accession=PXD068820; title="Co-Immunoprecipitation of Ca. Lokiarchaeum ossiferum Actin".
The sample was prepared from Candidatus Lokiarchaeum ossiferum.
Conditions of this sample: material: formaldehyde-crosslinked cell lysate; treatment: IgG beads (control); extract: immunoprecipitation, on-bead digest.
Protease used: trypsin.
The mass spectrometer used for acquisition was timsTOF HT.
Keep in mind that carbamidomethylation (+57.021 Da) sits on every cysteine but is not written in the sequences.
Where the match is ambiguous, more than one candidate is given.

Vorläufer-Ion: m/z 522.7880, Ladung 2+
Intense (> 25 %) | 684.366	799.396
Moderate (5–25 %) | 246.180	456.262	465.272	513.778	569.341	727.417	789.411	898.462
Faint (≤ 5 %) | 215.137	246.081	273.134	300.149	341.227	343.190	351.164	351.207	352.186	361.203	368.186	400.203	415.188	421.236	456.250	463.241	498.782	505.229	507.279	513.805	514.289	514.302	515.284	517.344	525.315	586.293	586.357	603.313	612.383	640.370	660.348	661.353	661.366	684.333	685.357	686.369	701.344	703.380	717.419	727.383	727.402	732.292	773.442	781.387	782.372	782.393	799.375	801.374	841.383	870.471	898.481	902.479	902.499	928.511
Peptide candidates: {"DRIALDDVK": 0.99}
Modifications: none
Formula: C44H77N13O16
Calculated monoisotopic mass: 1043.5611 Da
Error: +0.3 ppm
Bonds covered: 8 of 8
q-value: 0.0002
Protein's organism: Candidatus Lokiarchaeum
Precursor neutral mass: 1043.561 Da
Annotated peaks: y2 = 246.180; RIA internal = 341.227; y3 = 361.203; b3-NH3 = 368.186; b7(2+) = 400.203; b4 = 456.262; y8(2+) = 465.272; precursor-H2O(2+) = 513.778; b5 = 569.341; y6 = 660.348; b6 = 684.366; y7 = 773.442; b7-H2O = 781.387; b7-NH3 = 782.372; b7 = 799.396; a8 = 870.471; b8 = 898.462